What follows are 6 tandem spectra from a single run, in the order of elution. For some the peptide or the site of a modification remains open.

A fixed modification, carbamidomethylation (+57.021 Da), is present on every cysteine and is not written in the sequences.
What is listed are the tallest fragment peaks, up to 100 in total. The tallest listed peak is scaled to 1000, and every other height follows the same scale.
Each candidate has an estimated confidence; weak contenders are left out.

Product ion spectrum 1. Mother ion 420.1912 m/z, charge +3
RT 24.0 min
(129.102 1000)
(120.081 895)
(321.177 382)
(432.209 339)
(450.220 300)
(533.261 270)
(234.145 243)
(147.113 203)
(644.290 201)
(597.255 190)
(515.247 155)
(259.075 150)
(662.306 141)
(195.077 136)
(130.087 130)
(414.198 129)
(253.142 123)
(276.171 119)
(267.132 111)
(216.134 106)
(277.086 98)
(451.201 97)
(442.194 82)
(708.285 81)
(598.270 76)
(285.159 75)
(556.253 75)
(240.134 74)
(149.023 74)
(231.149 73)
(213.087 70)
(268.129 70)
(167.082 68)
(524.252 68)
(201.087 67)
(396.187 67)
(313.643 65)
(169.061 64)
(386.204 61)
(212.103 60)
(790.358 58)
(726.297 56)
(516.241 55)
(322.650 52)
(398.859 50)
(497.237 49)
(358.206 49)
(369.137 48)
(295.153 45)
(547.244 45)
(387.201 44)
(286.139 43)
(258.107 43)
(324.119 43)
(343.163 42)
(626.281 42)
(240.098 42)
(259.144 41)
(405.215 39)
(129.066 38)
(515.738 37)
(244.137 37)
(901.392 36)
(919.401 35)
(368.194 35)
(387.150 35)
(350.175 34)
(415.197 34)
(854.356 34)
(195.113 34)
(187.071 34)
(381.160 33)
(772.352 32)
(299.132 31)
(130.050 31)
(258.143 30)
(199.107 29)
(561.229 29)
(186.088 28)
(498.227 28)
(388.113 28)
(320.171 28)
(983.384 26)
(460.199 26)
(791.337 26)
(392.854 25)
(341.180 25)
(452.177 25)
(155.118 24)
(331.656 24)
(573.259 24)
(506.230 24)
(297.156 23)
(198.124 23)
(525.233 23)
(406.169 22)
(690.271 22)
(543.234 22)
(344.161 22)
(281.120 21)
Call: FKEGAEM(+15.99)ESSK
Confidence: 0.99
Assignments: {"y1 +K": 147.113, "y2 +S": 234.145, "y3 +S": 321.177, "y4 +E": 450.220, "y5 +M(+15.99)": 597.255, "y5 2+": 299.132, "y6 +E": 726.297, "y8 +GA": 854.356, "y10 2+ +KE": 556.253, "b2 +FK": 276.171, "b3 +E": 405.215, "y1-H2O": 129.102, "y1-NH3": 130.087, "y2-H2O": 216.134, "y4-H2O": 432.209, "y5-CH4SO 2+": 267.132, "y6-H2O": 708.285, "y8-CH4SO": 790.358, "y9-CH4SO": 919.401, "y10-CH4SO 2+": 524.252, "y10-H2O 2+": 547.244, "b2-NH3": 259.144, "b3-H2O": 387.201, "b5-NH3": 516.241, "b7-H2O": 791.337, "precursor-CH4SO 3+": 398.859, "GA internal": 129.066, "EG-H2O internal": 169.061, "EG internal": 187.071, "AE internal": 201.087, "EGA-H2O internal": 240.098, "KE-H2O internal": 240.134, "EGA internal": 258.107, "KE internal": 258.143, "EM(+15.99)-H2O internal": 259.075, "EM(+15.99) internal": 277.086, "KEGA internal": 386.204, "EGAE internal": 387.150, "immonium F": 120.081}

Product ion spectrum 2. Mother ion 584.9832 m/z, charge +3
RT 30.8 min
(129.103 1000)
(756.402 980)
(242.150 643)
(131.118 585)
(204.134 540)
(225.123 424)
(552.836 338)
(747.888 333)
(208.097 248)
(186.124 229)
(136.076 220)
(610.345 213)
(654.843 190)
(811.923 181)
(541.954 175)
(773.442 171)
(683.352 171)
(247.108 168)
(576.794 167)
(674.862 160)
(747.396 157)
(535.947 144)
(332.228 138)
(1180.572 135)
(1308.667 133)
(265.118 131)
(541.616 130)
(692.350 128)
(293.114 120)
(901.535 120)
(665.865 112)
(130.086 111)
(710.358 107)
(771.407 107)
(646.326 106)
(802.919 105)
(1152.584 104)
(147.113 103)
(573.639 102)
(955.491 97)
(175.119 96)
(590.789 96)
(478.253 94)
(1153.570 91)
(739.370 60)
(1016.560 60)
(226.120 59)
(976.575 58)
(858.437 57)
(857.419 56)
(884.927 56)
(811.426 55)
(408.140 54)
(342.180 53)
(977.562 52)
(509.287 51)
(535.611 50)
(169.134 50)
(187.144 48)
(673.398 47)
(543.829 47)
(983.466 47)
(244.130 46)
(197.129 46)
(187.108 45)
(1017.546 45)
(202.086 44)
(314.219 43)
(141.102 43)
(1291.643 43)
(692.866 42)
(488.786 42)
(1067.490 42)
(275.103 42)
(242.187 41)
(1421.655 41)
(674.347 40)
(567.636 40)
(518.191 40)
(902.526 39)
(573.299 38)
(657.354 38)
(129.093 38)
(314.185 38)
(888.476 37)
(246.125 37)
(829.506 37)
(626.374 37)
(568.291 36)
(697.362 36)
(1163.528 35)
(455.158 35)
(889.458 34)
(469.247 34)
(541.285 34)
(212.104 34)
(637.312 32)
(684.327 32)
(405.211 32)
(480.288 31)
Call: LQYEDKFRNNLKGK
Confidence: 0.99
Assignments: {"y1 +K": 147.113, "y2 +G": 204.134, "y3 +K": 332.228, "y6 +NNL": 673.398, "y7 +R": 829.506, "y8 +F": 976.575, "y8 2+": 488.786, "y9 2+ +K": 552.836, "y10 2+ +D": 610.345, "y11 2+ +E": 674.862, "y12 2+ +Y": 756.402, "b2 +LQ": 242.150, "b3 +Y": 405.211, "y1-H2O": 129.103, "y1-NH3": 130.086, "y2-H2O": 186.124, "y2-NH3": 187.108, "y3-H2O": 314.219, "y11-H2O 2+": 665.865, "y12-H2O 2+": 747.396, "y12-NH3 2+": 747.888, "y13-H2O 2+": 811.426, "y13-NH3 2+": 811.923, "b2-NH3": 225.123, "LK internal": 242.187, "DK internal": 244.130, "YE-CO internal": 265.118, "YE-H2O internal": 275.103, "YE internal": 293.114, "NNL internal": 342.180, "YED internal": 408.140, "immonium Y": 136.076}

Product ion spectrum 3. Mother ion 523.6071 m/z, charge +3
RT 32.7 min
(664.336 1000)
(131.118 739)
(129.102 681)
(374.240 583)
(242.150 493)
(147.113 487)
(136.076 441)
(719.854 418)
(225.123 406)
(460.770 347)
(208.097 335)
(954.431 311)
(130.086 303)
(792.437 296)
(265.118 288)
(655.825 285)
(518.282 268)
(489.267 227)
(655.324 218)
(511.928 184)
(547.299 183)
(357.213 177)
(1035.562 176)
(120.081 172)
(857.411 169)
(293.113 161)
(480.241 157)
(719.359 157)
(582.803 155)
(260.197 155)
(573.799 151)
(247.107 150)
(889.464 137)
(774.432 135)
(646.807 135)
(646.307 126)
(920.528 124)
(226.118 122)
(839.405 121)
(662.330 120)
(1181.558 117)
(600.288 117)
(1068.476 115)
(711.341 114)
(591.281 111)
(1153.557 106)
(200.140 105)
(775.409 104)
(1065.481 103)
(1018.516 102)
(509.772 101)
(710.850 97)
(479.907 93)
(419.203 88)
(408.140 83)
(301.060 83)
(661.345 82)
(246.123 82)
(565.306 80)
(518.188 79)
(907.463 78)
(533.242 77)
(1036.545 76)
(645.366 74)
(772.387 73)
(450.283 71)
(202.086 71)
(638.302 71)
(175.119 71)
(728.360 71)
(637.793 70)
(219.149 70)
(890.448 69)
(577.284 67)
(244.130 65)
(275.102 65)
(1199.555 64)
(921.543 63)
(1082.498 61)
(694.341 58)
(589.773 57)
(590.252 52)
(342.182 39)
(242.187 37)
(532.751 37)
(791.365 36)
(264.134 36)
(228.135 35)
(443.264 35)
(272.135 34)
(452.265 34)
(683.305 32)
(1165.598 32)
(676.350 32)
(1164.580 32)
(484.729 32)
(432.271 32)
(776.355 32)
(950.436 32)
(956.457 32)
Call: LQYEDKFRN(+0.98)NLK
Confidence: 0.75
Other candidates: LQYEDKFRNN(+0.98)LK (0.25)
Assignments for the first candidate: {"y1 +K": 147.113, "y2 +L": 260.197, "y3 +N": 374.240, "y4 +N(+0.98)": 489.267, "y5 +R": 645.366, "y6 +F": 792.437, "y7 +K": 920.528, "y7 2+": 460.770, "y8 +D": 1035.562, "y8 2+": 518.282, "y9 2+ +E": 582.803, "y10 2+ +Y": 664.336, "y11 2+ +Q": 728.360, "b2 +LQ": 242.150, "y1-H2O": 129.102, "y1-NH3": 130.086, "y2-H2O": 242.187, "y3-NH3": 357.213, "y6-NH3": 775.409, "y8-NH3 2+": 509.772, "y9-H2O 2+": 573.799, "y10-NH3 2+": 655.825, "y11-H2O 2+": 719.359, "y11-NH3 2+": 719.854, "b2-NH3": 225.123, "b9-NH3 2+": 589.773, "b10-H2O 2+": 646.307, "NL-CO internal": 200.140, "NL internal": 228.135, "DK internal": 244.130, "YE-CO internal": 265.118, "RN(+0.98) internal": 272.135, "YE-H2O internal": 275.102, "YE internal": 293.113, "YED internal": 408.140, "FRN(+0.98) internal": 419.203, "KFR internal": 432.271, "DKFR internal": 547.299, "immonium F": 120.081, "immonium Y": 136.076, "b10-H2O 2+ iso1": 646.807}

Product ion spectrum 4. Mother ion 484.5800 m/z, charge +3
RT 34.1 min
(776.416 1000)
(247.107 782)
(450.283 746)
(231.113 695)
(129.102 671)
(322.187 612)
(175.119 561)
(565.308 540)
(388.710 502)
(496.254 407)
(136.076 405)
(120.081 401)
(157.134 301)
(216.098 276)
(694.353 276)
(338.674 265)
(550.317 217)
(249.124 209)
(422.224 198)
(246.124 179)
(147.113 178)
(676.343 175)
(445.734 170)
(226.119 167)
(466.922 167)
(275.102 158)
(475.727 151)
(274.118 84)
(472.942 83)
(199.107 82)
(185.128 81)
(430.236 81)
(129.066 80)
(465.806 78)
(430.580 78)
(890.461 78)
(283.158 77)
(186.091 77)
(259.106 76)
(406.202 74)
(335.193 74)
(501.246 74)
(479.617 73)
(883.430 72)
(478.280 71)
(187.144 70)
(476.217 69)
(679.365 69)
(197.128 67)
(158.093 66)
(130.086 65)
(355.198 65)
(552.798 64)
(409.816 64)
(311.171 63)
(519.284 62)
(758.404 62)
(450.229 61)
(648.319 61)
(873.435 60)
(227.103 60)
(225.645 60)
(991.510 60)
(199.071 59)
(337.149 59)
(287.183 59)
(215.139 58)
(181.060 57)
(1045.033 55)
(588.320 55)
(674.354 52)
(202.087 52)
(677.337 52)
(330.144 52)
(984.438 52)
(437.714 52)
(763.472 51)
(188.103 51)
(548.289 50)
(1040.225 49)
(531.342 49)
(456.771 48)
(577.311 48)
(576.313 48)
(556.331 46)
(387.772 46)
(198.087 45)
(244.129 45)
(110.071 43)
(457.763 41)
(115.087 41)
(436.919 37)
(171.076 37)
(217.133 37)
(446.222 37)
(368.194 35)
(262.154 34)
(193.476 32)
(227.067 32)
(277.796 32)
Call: EFALTNPEKSSTK
Confidence: 0.90
Assignments: {"y1 +K": 147.113, "y3 +ST": 335.193, "y4 +S": 422.224, "y5 +K": 550.317, "y6 +E": 679.365, "y7 +P": 776.416, "y7 2+": 388.710, "y8 +N": 890.461, "y8 2+": 445.734, "y9 +T": 991.510, "y9 2+": 496.254, "y10 2+ +L": 552.798, "y11 2+ +A": 588.320, "b6": 676.343, "y1-H2O": 129.102, "y1-NH3": 130.086, "y7-H2O": 758.404, "y8-NH3": 873.435, "b2-H2O": 259.106, "b3-H2O": 330.144, "a2": 249.124, "PEK internal": 355.198, "immonium F": 120.081}

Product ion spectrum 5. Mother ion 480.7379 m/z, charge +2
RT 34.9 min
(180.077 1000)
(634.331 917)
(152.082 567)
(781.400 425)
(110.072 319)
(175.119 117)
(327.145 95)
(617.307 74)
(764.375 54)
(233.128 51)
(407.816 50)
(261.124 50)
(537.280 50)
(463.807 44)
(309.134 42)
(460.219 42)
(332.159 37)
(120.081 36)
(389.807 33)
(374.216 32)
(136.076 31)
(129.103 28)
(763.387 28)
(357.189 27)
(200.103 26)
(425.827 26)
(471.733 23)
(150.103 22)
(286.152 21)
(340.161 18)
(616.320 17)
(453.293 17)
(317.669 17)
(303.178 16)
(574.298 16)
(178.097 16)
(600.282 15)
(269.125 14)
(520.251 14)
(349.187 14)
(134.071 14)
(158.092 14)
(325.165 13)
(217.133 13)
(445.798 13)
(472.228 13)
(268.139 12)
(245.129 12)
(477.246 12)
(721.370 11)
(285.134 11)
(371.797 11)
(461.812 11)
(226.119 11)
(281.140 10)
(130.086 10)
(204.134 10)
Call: (+42.01)-HFPYAQR
Confidence: 0.99
Assignments: {"y1 +R": 175.119, "y2 +Q": 303.178, "y3 +A": 374.216, "y4 +Y": 537.280, "y5 +P": 634.331, "y5 2+": 317.669, "y6 +F": 781.400, "b1 +(+42.01)-H": 180.077, "b2 +F": 327.145, "y1-NH3": 158.092, "y2-NH3": 286.152, "y3-NH3": 357.189, "y4-NH3": 520.251, "y5-NH3": 617.307, "y6-NH3": 764.375, "b2-H2O": 309.134, "a1": 152.082, "precursor-H2O 2+": 471.733, "precursor-NH3 2+": 472.228, "AQ internal": 200.103, "FP-CO internal": 217.133, "PY-CO internal": 233.128, "FP internal": 245.129, "PY internal": 261.124, "PYA internal": 332.159, "PYAQ internal": 460.219, "immonium H": 110.072, "immonium F": 120.081, "immonium Y": 136.076}

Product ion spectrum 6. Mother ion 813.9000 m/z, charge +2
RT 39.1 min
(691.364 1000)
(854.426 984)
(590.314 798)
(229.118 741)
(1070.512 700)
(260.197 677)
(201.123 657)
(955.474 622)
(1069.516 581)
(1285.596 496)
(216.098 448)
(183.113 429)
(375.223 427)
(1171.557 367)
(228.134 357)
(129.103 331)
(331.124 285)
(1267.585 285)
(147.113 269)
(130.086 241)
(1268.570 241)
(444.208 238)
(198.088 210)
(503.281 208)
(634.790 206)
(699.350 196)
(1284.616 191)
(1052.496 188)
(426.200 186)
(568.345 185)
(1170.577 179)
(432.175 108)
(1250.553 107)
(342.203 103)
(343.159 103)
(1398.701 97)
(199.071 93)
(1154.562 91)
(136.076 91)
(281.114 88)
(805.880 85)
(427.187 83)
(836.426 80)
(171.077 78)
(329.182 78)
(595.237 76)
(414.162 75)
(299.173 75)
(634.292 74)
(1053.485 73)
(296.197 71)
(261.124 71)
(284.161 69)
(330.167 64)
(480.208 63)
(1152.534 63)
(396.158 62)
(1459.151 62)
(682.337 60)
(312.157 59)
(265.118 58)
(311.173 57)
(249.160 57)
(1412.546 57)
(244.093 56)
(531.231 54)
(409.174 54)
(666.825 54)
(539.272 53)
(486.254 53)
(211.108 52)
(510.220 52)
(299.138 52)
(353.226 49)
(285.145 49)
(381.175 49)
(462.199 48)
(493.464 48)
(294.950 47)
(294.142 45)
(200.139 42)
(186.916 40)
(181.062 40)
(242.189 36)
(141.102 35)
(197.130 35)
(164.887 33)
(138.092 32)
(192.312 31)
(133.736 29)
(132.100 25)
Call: LDINTN(+0.98)TYTSQDLK
Confidence: 0.35
Other candidates: LDIN(+0.98)TNTYTSQDLK (0.35); LDINTNTYTSQDLK picked at isotope +1 (0.30)
Assignments for the first candidate: {"y1 +K": 147.113, "y2 +L": 260.197, "y3 +D": 375.223, "y4 +Q": 503.281, "y5 +S": 590.314, "y6 +T": 691.364, "y7 +Y": 854.426, "y8 +T": 955.474, "y9 +N(+0.98)": 1070.512, "y10 +T": 1171.557, "y11 +N": 1285.596, "b2 +LD": 229.118, "b3 +I": 342.203, "y1-H2O": 129.103, "y1-NH3": 130.086, "y4-NH3": 486.254, "y7-H2O": 836.426, "y9-H2O": 1052.496, "y9-NH3": 1053.485, "y11-H2O": 1267.585, "y11-NH3": 1268.570, "y11-H2O 2+": 634.292, "y11-NH3 2+": 634.790, "b2-H2O": 211.108, "a2": 201.123, "NT-H2O internal": 198.088, "IN-CO internal": 200.139, "NT internal": 216.098, "IN internal": 228.134, "QD internal": 244.093, "TY internal": 265.118, "INT-H2O internal": 311.173, "INT internal": 329.182, "NTN(+0.98) internal": 331.124, "DIN internal": 343.159, "NTN(+0.98)T internal": 432.175, "DINT internal": 444.208, "YTSQ internal": 480.208, "immonium Y": 136.076}

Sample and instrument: The sample was prepared from Homo sapiens. Proteins were proteolysed with trypsin. Fragmented using HCD.